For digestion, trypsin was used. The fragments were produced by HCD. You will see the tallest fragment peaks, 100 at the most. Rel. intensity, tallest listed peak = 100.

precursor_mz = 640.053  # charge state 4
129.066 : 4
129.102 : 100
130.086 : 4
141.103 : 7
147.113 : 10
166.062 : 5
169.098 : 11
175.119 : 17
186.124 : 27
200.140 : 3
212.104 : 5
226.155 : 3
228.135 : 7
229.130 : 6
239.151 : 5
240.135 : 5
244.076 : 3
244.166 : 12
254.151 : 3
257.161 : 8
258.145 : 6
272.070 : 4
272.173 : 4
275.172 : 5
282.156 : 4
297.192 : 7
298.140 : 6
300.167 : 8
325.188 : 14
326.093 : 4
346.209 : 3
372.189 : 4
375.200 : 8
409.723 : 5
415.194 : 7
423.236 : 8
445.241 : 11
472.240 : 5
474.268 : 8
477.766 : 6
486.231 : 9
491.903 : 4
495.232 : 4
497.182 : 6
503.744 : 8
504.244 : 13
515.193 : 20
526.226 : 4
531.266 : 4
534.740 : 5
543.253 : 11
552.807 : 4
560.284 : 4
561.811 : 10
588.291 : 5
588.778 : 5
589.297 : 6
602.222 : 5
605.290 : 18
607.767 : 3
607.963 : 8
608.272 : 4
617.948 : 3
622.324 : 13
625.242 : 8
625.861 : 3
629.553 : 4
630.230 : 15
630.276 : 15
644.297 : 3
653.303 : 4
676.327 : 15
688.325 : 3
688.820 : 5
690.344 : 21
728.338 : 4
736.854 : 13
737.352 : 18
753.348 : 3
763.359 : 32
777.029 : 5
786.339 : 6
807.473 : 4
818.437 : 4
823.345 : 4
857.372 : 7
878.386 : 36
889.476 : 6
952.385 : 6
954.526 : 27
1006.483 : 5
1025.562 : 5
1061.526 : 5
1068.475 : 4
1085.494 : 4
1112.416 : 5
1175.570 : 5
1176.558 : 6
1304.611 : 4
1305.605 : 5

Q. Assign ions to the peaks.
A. 147.113 -> y1, 275.172 -> y2, 346.209 -> y3, 474.268 -> y4, 589.297 -> y5, 690.344 -> y6, 818.437 -> y7, 409.723 -> y7++, 889.476 -> y8, 445.241 -> y8++, 1061.526 -> y10, 531.266 -> y10++, 1175.570 -> y11, 588.291 -> y11++, 1304.611 -> y12, 688.325 -> y13++, 736.854 -> y14++, 753.348 -> y22+++, 777.029 -> y23+++, 229.130 -> b2, 300.167 -> b3, 415.194 -> b4, 486.231 -> b5, 543.253 -> b6, 1085.494 -> b11, 129.102 -> y1-H2O, 130.086 -> y1-NH3, 257.161 -> y2-H2O, 258.145 -> y2-NH3, 644.297 -> y12-NH3++, 728.338 -> y14-NH3++, 212.104 -> b2-NH3, 282.156 -> b3-H2O, 526.226 -> b6-NH3, 1068.475 -> b11-NH3, 534.740 -> b11-NH3++, 272.173 -> a3, 298.140 -> int. PAE, 372.189 -> int. DAGK, 688.820 -> y13++ iso1, 737.352 -> y14++ iso1, 1305.605 -> y12 iso1

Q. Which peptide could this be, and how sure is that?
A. [+43.0058]-GKADAGKEGNNPAENGDAKTDQAQK, 99%